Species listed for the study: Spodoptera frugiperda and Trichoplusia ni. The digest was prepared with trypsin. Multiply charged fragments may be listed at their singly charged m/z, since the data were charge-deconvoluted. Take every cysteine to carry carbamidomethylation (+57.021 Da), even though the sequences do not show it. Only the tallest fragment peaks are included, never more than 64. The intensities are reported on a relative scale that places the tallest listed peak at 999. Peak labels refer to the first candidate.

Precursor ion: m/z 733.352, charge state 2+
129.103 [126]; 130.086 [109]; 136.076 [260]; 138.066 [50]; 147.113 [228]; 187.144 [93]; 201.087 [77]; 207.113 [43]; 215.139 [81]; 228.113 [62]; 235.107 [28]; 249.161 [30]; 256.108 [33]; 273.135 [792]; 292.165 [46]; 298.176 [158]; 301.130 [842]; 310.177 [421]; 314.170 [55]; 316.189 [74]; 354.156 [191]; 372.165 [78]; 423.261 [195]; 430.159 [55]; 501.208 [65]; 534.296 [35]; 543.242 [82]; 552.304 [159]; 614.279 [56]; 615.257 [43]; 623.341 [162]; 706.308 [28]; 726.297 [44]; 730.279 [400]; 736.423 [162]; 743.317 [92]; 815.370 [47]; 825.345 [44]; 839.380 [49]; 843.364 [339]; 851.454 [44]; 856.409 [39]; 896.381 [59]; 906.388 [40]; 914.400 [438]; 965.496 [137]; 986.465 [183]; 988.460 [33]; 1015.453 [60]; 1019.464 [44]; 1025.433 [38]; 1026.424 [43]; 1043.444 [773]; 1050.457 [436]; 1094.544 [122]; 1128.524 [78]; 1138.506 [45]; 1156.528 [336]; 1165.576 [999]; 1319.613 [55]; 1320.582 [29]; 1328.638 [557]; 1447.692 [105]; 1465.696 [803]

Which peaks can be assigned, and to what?
147.113: y1 +K
310.177: y2 +Y
423.261: y3 +L
552.304: y4 +E
623.341: y5 +A
736.423: y6 +L
851.454: y7 +D
965.496: y8 +N
1094.544: y9 +E
1165.576: y10 +A
1328.638: y11 +Y
301.130: b2 +HY
372.165: b3 +A
501.208: b4 +E
615.257: b5 +N
730.279: b6 +D
843.364: b7 +L
914.400: b8 +A
1043.444: b9 +E
1156.528: b10 +L
129.103: y1-H2O
130.086: y1-NH3
292.165: y2-H2O
534.296: y4-H2O
354.156: b3-H2O
1025.433: b9-H2O
1026.424: b9-NH3
273.135: a2
815.370: a7
1015.453: a9
1465.696: p
201.087: int AE
207.113: int YA-CO
235.107: int YA
314.170: int LAE
430.159: int AEND
136.076: Imm-Y

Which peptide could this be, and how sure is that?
{"HYAENDLAELYK": 0.99}

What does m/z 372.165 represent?
m/z 372.165 is assigned as b3, that is, the first 3 residues (HYA), charge 1+.

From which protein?
DNA helicase (LOC118267387, A0A9R0D1R2, Spodoptera frugiperda), residues 1830 to 1841; it is shared, with other genes numbering 1.